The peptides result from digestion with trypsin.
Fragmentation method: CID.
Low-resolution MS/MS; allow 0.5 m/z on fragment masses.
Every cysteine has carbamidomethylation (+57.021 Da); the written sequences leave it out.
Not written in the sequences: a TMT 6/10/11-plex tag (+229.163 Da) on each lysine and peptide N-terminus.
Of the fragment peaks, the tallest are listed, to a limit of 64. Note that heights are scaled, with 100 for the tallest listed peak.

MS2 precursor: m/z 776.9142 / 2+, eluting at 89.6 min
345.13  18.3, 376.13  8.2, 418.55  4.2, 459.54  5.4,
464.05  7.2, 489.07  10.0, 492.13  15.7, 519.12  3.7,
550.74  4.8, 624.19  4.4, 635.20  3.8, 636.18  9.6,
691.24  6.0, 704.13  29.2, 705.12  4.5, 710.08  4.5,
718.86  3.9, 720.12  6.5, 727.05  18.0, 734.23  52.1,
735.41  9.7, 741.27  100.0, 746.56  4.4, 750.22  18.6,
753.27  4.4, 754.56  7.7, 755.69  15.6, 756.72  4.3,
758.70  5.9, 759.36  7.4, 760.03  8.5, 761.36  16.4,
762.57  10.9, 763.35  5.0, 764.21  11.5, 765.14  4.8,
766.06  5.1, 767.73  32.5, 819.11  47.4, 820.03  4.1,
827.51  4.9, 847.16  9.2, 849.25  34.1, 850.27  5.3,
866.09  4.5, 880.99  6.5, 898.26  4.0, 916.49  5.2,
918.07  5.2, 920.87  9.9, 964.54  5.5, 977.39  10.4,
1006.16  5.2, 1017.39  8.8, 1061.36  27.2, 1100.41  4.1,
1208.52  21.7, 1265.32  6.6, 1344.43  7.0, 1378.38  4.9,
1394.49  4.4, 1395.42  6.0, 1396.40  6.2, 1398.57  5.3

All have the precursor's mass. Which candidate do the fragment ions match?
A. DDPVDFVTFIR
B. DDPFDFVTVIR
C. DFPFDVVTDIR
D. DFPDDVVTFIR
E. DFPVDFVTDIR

D fits best. Matched ions (b and y): 7 for A, 8 for B, 7 for C, 14 for D and 9 for E.

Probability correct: 99%
Assignments:
734.23,y6
819.11,b5
849.25,y7
767.73,p-18(2+)
704.13,b4
1061.36,y9
1208.52,y10
345.13,b1
492.13,b2
735.41,y6+i
1017.39,b7
464.05,a2
1265.32,b9
850.27,y7+i
1378.38,b10
705.12,b4+i
1100.41,b8-18
820.03,b5+i
635.20,y5
519.12,y4-17